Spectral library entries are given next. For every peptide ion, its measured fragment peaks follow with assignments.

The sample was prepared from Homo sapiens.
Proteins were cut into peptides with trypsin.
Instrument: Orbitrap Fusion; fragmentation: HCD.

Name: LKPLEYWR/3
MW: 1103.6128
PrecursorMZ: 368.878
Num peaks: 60
113.040 5
115.086 24
120.080 56
129.102 83
130.064 9
136.065 9
136.075 87 imm. Y
136.225 5
147.112 7
148.132 13
148.155 34
148.164 15
157.133 7
158.092 15 y1-NH3
159.091 40 imm. W
172.589 9 y2-NH3²⁺
175.105 8
175.118 98 y1
183.149 57 internal-PL-CO
191.081 15
195.111 8
211.143 34 internal-PL
212.668 19
225.126 8
243.135 8 internal-LE
247.109 10
254.146 8
254.678 25
268.131 8
293.223 28
294.222 11
299.150 9
305.993 9
311.243 14 a3
327.076 10
327.142 10
339.240 8 b3
340.187 30 internal-PLE
344.171 30 y2-NH3
353.219 11
361.198 100 y2
365.182 8
367.235 18
401.996 9
403.215 12
421.398 9
429.715 10
450.272 8
468.283 19 internal-KPLE
487.264 9 y7-H2O²⁺
487.762 12 y7-NH3²⁺
496.277 17 y7²⁺
524.263 100 y3
536.036 9
589.345 21
635.293 37 y4-H2O
653.305 44 y4
766.383 24 y5
845.424 14 y6-H2O
863.438 35 y6
Certainty: almost certain, 99%

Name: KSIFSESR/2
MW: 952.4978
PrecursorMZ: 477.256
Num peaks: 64
110.071 4
112.087 1 imm. R-NH3
120.080 4 imm. F
129.102 65
130.086 2
147.112 4
151.086 1
158.092 2 y1-NH3
171.112 4
173.128 6 internal-SI-CO
175.119 8 y1
181.097 2
183.149 2
197.164 2
198.123 8 b2-H2O
199.107 5 b2-NH3
201.123 3 internal-SI
216.112 1
216.134 9 b2
226.119 1
230.077 1
231.149 2
233.165 2 internal-IF-CO
245.124 4 y2-NH3
261.159 1 internal-IF
262.151 27 y2
276.170 2
281.198 2
293.197 5
294.181 2
299.207 2
301.224 2 a3
304.111 1 internal-SES
311.208 2 b3-H2O
312.192 2 b3-NH3
329.218 4 b3
346.140 1
348.193 1 internal-SIF
356.156 1
377.222 3
391.194 3 y3
420.234 3
448.290 2
459.740 3
460.222 2
461.198 2 y4-NH3
467.768 1
468.251 12 precursor-H2O²⁺
468.745 18 precursor-NH3²⁺
503.292 2
551.321 1
607.287 1 y5-H2O
608.271 2 y5-NH3
616.373 1
625.294 49 y5
674.351 1 b6-H2O
692.361 2 b6
720.367 1 y6-H2O
721.354 1 y6-NH3
738.378 44 y6
742.409 3
807.400 9 y7-H2O
825.410 100 y7
835.395 7
Certainty: almost certain, 99%